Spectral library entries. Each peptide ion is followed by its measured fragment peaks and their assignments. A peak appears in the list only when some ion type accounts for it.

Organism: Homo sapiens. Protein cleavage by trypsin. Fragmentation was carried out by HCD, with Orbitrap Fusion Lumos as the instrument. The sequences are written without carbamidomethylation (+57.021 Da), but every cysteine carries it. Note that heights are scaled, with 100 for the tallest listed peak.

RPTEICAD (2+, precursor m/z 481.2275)
{102.056, 7%} E immonium
{133.044, 47%} C(cam) immonium
{134.046, 44%} y1
{205.084, 31%} y2
{254.161, 8%} b2
{365.116, 10%} y3
{484.256, 98%} b4
{569.344, 36%} a5
{597.341, 100%} b5
{729.376, 29%} a6
{757.372, 72%} b6
{828.401, 15%} b7
Match confidence: 0.95

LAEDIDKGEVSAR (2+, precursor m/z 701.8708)
{157.135, 25%} a2
{185.130, 37%} b2
{258.145, 50%} internal VSA
{429.201, 31%} b4
{545.291, 27%} y10(2+)
{609.815, 47%} y11(2+)
{618.324, 87%} y6
{645.325, 45%} y12(2+)
{746.424, 58%} y7
{861.450, 100%} y8
{974.538, 40%} y9
{1053.512, 58%} b10-NH3
{1089.548, 29%} y10
{1218.619, 43%} y11
Match confidence: 0.99

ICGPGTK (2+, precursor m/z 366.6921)
{127.087, 7%} internal GP-CO
{129.103, 21%} y1-H2O
{130.087, 7%} y1-NH3
{133.044, 7%} C(cam) immonium
{147.114, 11%} y1
{155.083, 10%} internal GP
{212.104, 6%} internal GPG
{218.060, 12%} internal CG
{230.152, 9%} y2-H2O
{238.120, 6%} internal PGT-H2O
{248.161, 12%} y2
{256.130, 10%} internal PGT
{305.185, 9%} y3
{313.154, 10%} internal GPGT
{315.115, 6%} internal CGP
{372.139, 6%} internal CGPG
{384.225, 9%} y4-H2O
{402.239, 53%} y4
{441.252, 8%} y5-H2O
{459.259, 66%} y5
{601.282, 15%} y6-H2O
{602.268, 19%} y6-NH3
{619.292, 100%} y6
Match confidence: 0.99